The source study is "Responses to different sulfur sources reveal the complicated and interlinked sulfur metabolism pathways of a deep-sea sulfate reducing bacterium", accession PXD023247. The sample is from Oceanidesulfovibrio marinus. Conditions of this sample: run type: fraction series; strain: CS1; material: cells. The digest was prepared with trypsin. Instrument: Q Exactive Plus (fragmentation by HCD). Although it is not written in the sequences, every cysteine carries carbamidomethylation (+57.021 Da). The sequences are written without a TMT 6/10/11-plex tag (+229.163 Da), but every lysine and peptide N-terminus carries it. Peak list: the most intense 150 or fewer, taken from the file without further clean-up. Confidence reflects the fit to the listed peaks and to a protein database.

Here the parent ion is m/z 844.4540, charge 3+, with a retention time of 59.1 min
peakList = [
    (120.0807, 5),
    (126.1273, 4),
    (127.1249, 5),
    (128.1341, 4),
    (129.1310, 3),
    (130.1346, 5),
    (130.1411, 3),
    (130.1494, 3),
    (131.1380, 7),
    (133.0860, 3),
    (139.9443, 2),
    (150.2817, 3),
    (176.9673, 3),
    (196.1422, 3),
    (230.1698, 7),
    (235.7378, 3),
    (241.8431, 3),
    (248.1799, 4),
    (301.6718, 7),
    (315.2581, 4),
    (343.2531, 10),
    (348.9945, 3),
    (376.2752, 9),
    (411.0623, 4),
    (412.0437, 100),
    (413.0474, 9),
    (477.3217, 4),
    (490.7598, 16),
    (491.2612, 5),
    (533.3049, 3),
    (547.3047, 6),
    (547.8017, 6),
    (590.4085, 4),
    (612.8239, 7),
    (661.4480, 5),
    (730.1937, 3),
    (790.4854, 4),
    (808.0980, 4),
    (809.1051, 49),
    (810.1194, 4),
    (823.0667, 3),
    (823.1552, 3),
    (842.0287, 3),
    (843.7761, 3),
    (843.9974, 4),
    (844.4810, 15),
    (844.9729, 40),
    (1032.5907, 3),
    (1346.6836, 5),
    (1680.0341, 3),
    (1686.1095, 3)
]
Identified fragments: b6^2 at 490.76, y1 at 376.28, b8^2 at 612.82, reporter at 131.14, whole tag at 230.17, b7^2 M+1 at 547.80, b7^2 at 547.30, reporter at 130.13, immonium F at 120.08, b6^2 M+1 at 491.26, y4 at 661.45, reporter at 127.12, reporter at 126.13, reporter at 128.13, y2 at 477.32, y5 at 790.49, y3 at 590.41, reporter at 129.13, y7 at 1032.59, reporter at 130.14
Peptide candidates: {"AWQLHDIMFQNQEALTK": "near certain, 99%"}
Modified residues: only the fixed ones | Formula: C109[13C]8H181N27[15N]2O31S | Precursor mass error: -0.3 ppm | Bonds covered: 9 of 16 | Precursor neutral mass: 2530.340 Da | Stretches of unproven order: A1-D6, F9-Q10, N11-Q12